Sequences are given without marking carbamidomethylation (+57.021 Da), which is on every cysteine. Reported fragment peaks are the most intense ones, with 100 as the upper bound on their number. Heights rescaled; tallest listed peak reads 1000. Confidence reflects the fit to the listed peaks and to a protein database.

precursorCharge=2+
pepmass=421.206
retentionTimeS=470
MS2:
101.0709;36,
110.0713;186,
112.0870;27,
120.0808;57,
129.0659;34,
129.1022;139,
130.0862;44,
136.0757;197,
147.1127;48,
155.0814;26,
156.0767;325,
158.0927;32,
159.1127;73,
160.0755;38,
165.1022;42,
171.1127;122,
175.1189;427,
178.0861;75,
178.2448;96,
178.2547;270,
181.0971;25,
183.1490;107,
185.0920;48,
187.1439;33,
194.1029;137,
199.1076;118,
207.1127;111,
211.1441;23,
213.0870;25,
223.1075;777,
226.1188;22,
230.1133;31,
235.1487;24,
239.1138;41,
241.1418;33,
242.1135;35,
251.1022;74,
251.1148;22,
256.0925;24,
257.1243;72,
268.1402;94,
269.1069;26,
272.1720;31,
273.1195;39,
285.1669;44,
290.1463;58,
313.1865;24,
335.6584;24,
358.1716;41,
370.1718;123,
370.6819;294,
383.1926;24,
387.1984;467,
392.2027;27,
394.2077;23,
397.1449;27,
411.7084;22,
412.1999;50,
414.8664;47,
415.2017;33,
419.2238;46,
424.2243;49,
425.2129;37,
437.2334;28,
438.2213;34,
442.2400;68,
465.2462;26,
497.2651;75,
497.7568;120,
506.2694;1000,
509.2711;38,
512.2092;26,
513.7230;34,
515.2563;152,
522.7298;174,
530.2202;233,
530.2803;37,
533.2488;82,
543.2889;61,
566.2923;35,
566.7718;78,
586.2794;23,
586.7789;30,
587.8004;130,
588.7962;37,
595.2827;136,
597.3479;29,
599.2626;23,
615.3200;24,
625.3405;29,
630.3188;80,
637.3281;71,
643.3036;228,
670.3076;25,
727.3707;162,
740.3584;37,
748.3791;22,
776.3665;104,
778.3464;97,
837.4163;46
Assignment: TPLGDTTH [99%]
Mods: none
Neutral mass: 840.397 Da
Specificity: one end was not made by the enzyme
Residues the ladder does not order: G4-D5
Ions assigned:
- 156.0767: y1+ +H
- 257.1243: y2+ +T
- 358.1716: y3+ +T
- 530.2202: y5+ +GD
- 643.3036: y6+ +L
- 740.3584: y7+ +P
- 370.6819: y7++
- 199.1076: b2+ +TP
- 239.1138: y2-H2O+
- 512.2092: y5-H2O+
- 181.0971: b2-H2O+
- 171.1127: a2+
- 412.1999: precursor-H2O++
- 110.0713: Imm-H

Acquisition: Sample source (organism): Homo sapiens. The protease used was trypsin. Note that the data were acquired on Orbitrap Fusion Lumos with HCD fragmentation.